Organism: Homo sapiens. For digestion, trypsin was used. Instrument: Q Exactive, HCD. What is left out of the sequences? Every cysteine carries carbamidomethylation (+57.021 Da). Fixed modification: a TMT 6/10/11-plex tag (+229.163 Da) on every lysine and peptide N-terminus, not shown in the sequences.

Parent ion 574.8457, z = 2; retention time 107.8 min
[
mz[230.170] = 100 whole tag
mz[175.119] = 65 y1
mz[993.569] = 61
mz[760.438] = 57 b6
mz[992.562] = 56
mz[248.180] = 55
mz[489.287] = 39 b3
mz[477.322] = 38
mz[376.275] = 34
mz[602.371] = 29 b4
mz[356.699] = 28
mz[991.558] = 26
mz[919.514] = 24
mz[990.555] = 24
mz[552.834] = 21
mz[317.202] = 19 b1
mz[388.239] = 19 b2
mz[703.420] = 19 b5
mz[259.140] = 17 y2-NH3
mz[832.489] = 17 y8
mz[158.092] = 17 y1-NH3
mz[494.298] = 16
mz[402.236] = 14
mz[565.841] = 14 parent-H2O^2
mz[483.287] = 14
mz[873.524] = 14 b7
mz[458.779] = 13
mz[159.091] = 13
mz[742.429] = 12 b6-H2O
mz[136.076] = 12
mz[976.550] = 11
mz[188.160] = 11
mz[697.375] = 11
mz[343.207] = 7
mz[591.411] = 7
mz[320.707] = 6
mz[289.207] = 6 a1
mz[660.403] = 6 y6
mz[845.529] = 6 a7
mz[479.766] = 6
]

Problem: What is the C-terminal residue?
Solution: Arginine, written R.

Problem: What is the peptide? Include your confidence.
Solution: SATLTGLTR
Probability correct: 99%

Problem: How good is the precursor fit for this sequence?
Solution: The computed m/z is 574.8455; the error is therefore +0.4 ppm.

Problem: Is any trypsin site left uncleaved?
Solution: There are none.

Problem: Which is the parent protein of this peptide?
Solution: Fibronectin (FN1, P02751), residues 2247 to 2255.